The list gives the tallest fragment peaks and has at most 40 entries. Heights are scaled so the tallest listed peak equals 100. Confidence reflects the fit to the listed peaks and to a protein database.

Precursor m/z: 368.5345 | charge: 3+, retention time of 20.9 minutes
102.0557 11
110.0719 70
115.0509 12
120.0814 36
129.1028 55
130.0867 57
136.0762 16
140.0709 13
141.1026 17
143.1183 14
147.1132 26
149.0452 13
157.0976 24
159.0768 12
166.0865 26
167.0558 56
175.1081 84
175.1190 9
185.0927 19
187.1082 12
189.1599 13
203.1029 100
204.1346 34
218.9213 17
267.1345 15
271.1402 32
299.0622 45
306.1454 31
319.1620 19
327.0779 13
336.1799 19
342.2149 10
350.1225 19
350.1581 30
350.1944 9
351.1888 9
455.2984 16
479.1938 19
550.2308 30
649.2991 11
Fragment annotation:
y1 147.1132
y2 204.1346
y3 319.1620
y4 479.1938
y5 550.2308
y6 649.2991
b2 342.2149
b3 455.2984
y1-H2O 129.1028
y1-NH3 130.0867
y2-NH3 187.1082
Match: VK(gg)IVAC(cam)DGK, 99%
Error: +1.1 ppm
Backbone bonds with an ion: 7 of 8
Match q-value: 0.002
Protein: Transcription initiation factor IIA subunit 2 (GTF2A2, P52657)
Observed mass: 1102.582 Da
Order taken from the database: V1-K2

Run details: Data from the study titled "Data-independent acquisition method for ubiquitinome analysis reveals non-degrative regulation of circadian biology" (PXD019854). Source species: Homo sapiens. The sample: strain: U2OS; material: cells; treatment: MG132 (proteasome inhibitor); dose: 10 µM; time: 4 h; medium: DMEM with 10% fetal bovine serum; extract: diGly (K-ε-GG) antibody enrichment; fraction: pool P1. The protease here was trypsin. Instrument: Q Exactive (fragmentation by HCD).